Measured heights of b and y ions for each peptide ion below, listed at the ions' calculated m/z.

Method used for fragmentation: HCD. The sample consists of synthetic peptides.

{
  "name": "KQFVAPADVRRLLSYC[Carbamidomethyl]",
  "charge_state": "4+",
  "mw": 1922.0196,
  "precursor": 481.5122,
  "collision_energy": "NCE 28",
  "masses": [179.048,252.152,257.161,287.671,336.197,342.112,404.229,429.144,450.571,474.250,484.261,498.968,503.298,527.979,533.795,574.335,582.333,591.308,626.827,671.388,675.353,710.872,760.406,791.465,811.413,857.452],
  "heights": [0.093,0.009,0.023,0.010,0.003,0.009,0.113,0.004,0.197,0.005,0.002,0.002,0.277,0.016,0.157,0.070,0.051,0.030,0.086,0.005,1.000,0.098,0.004,0.003,0.003,0.013],
  "annotation": ["y1","b4^2","b2","b5^2","b6^2","y2","b3","y3","y11^3","y12^3","y7^2","b13^3","b4","b14^3","y8^2","b5","b15^3","y9^2","y10^2","b6","y11^2","y12^2","y13^2","b14^2","y6","b8"]
}

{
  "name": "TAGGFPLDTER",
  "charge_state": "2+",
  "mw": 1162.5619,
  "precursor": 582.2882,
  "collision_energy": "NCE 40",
  "masses": [173.092,175.119,230.114,287.135,304.162,365.690,405.209,520.236,633.320,730.373,877.441,934.463,991.484],
  "heights": [0.357,0.758,0.125,0.187,0.046,0.213,0.444,0.182,0.162,1.000,0.056,0.094,0.351],
  "annotation": ["b2","y1","b3","b4","y2","y6^2","y3","y4","y5","y6","y7","y8","y9"]
}

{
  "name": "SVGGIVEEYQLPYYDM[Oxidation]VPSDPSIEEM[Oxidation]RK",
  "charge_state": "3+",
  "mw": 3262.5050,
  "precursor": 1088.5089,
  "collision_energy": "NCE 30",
  "masses": [187.108,244.129,301.151,411.213,414.235,450.249,503.255,513.303,560.769,579.292,642.346,652.811,702.345,708.334,771.388,775.863,821.419,833.377,908.451,914.908,934.452,1005.503,1044.966,1062.510,1101.508,1120.530,1165.538,1175.594,1207.562,1247.069,1304.615,1311.591,1376.112,1403.683,1425.646,1550.719,1665.746],
  "heights": [0.165,0.050,0.376,0.022,0.282,0.049,0.373,0.070,0.033,0.066,0.033,0.385,0.033,0.118,0.057,0.034,0.032,0.036,0.025,0.036,0.027,1.000,0.598,0.074,0.204,0.030,0.052,0.096,0.041,0.106,0.593,0.119,0.181,0.065,0.186,0.056,0.031],
  "annotation": ["b2","b3","b4","y6^2","b5","y3","y8^2","b6","y9^2","y4","b7","y11^2","y12^2","y5","b8","y13^2","y6","y14^2","y7","y15^2","b9","y8","y17^2","b10","y18^2","y9","y19^2","b11","y10","y20^2","y11","y21^2","y22^2","y12","y23^2","y13","y14"]
}

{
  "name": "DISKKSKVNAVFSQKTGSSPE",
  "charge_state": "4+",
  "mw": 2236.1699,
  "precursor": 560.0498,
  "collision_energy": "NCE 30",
  "masses": [148.060,229.118,245.113,316.150,332.145,394.237,443.771,500.793,536.311,585.846,588.000,607.007,636.018,641.350,659.372,665.029,676.328,702.896,705.341,766.925,830.973,886.536],
  "heights": [0.073,0.049,1.000,0.012,0.038,0.018,0.029,0.028,0.120,0.369,0.022,0.050,0.084,0.030,0.630,0.343,0.026,0.091,0.039,0.283,0.048,0.017],
  "annotation": ["y1","b2","y2","b3","y3","b7^2","b8^2","b9^2","b10^2","b11^2","b16^3","b17^3","b18^3","y18^3","b6","b19^3","y13^2","b13^2","y7","b14^2","b15^2","b8"]
}

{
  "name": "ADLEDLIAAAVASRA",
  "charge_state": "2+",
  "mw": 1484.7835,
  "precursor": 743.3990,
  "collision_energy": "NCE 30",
  "masses": [187.071,246.156,300.155,333.188,404.225,429.198,503.294,544.225,574.331,645.368,657.309,716.405,770.393,829.489,841.430,912.467,942.573,983.504,1057.600,1186.643,1299.727],
  "heights": [0.030,0.036,0.143,0.100,0.196,0.080,0.185,0.169,0.308,0.468,0.262,1.000,0.075,0.572,0.044,0.034,0.143,0.020,0.216,0.092,0.012],
  "annotation": ["b2","y2","b3","y3","y4","b4","y5","b5","y6","y7","b6","y8","b7","y9","b8","b9","y10","b10","y11","y12","y13"]
}

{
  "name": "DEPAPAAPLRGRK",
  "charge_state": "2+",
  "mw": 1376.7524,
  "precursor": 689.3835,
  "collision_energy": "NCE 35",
  "masses": [147.113,245.077,342.130,360.235,399.259,413.167,483.304,518.822,567.349,616.331,631.870,726.473,797.510,868.548,965.600,1018.532,1036.637,1133.690],
  "heights": [0.080,0.177,0.141,0.030,0.019,0.053,0.258,0.027,1.000,0.058,0.820,0.034,0.021,0.026,0.152,0.013,0.036,0.017],
  "annotation": ["y1","b2","b3","y3","y7^2","b4","y9^2","y10^2","y11^2","b12^2","y12^2","y6","y7","y8","y9","b10","y10","y11"]
}

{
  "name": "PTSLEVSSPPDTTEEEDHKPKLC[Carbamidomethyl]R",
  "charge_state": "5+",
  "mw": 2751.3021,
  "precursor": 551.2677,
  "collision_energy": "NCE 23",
  "masses": [175.119,199.108,286.140,399.224,448.234,469.771,528.266,548.267,591.806,618.960,627.335,651.311,656.327,673.381,680.321,709.332,714.367,720.849,801.399,821.896,879.410,927.936],
  "heights": [0.028,0.014,0.012,0.043,0.009,0.047,0.351,0.122,0.025,0.335,0.127,1.000,0.047,0.028,0.176,0.083,0.037,0.025,0.022,0.014,0.014,0.052],
  "annotation": ["y1","b2","b3","b4","y3","y7^2","b5","y13^3","y9^2","y15^3","b6","y16^3","y10^2","y5","y17^3","y18^3","b7","y11^2","b8","y13^2","y14^2","y15^2"]
}

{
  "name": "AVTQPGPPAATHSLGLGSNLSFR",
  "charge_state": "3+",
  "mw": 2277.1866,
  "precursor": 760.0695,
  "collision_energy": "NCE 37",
  "masses": [171.113,175.119,272.160,322.187,409.219,497.272,522.303,636.346,644.344,651.346,694.868,723.378,730.386,780.400,814.431,890.473,891.468,893.484,950.505,1063.589,1150.621,1287.680,1388.728,1459.765,1530.802,1627.855,1781.929],
  "heights": [0.192,0.430,0.072,0.130,0.169,0.205,0.114,0.098,0.169,0.060,0.078,0.138,0.095,0.564,0.262,0.083,0.938,0.207,0.980,0.585,1.000,0.538,0.420,0.213,0.055,0.053,0.082],
  "annotation": ["b2","y1","b3","y2","y3","b5","y4","y5","y12^2","b7","y13^2","y6","y14^2","y7","y16^2","b10","y18^2","y8","y9","y10","y11","y12","y13","y14","y15","y16","y18"]
}

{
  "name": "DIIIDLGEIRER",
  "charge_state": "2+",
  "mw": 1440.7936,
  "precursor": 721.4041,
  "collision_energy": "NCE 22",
  "masses": [175.119,229.118,342.202,436.751,494.265,570.313,573.347,607.349,663.891,759.411,869.461,872.495,987.522,1267.689],
  "heights": [0.210,0.052,0.125,1.000,0.044,0.088,0.133,0.045,0.492,0.061,0.049,0.092,0.026,0.149],
  "annotation": ["y1","b2","b3","y7^2","y8^2","b5","y4","y10^2","y11^2","y6","b8","y7","y8","b11"]
}

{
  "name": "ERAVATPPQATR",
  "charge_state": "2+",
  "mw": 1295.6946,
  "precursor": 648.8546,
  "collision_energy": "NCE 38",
  "masses": [175.119,276.167,286.151,314.674,335.188,347.204,357.188,363.201,411.727,456.257,511.275,527.294,572.315,584.333,628.341,669.368,725.394,770.416,841.453,940.521,950.505,1011.558,1021.543,1122.590],
  "heights": [0.594,0.083,0.287,0.038,0.135,0.048,0.074,0.070,0.045,0.048,0.066,0.121,0.135,1.000,0.595,0.914,0.039,0.291,0.490,0.223,0.106,0.527,0.090,0.044],
  "annotation": ["y1","y2","b2","b6^2","y6^2","y3","b3","b7^2","b8^2","b4","b10^2","b5","y5","y11^2","b6","y6","b7","y7","y8","y9","b9","y10","b10","b11"]
}